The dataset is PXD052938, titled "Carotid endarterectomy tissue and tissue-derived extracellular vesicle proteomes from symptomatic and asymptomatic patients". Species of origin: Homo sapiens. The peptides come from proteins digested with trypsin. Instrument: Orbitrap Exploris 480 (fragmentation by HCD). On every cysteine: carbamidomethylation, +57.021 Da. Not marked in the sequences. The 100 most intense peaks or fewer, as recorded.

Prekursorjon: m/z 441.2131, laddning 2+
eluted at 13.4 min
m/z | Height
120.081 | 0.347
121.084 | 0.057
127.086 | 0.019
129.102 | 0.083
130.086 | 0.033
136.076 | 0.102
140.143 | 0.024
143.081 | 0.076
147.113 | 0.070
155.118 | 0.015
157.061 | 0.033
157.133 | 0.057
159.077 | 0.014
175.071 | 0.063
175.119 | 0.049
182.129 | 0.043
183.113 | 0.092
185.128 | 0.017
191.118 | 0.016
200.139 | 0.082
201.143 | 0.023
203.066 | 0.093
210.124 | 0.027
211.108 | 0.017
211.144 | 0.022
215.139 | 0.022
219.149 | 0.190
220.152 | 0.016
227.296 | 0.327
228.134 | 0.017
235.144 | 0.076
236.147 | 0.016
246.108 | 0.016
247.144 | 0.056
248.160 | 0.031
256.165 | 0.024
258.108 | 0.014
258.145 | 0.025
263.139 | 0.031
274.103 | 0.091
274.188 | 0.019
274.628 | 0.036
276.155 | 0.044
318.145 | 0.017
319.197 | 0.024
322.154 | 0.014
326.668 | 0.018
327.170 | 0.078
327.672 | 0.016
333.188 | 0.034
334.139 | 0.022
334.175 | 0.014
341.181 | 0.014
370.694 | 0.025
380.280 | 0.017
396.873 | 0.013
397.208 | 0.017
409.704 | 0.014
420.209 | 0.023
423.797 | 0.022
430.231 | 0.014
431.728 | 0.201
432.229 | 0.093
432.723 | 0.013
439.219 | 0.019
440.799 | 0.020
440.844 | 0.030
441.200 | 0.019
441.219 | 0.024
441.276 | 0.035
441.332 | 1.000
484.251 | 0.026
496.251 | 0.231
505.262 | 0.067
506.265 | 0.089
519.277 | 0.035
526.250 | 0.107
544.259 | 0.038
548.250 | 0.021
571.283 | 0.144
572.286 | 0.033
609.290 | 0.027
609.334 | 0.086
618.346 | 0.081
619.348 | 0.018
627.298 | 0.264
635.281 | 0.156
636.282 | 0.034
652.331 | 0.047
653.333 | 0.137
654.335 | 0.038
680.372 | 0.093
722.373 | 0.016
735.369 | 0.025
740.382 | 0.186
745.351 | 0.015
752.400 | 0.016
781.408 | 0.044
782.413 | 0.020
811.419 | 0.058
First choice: FVSPEM[Oxidation]R
ID confidence: 0.99
Other possibilities: none
Formula: C38H60N10O12S
Cleavages seen: 4 of 6
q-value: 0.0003
Protein: Anthrax toxin receptor 2 (ANTXR2, P58335)
Organism: Homo sapiens
Measured neutral mass: 880.412 Da
Assigned peaks:
120.08  imm. F
219.15  a2
635.28  y5
571.28  y5-CH4SO
121.08  imm. F M+1
247.14  b2
175.12  y1
274.63  y4++
636.28  y5 M+1
572.29  y5-CH4SO M+1
484.25  y4-CH4SO
548.25  y4
318.15  y5++
220.15  a2 M+1
334.18  b3
322.15  y2
Probable co-eluting peptide: AAITSYEK (2+, m/z 441.73): b2 143.08, y1 147.11, b3 256.17, y2 276.16, y3 439.22, y4 526.25, y5 627.30, y6 740.38, y7 811.42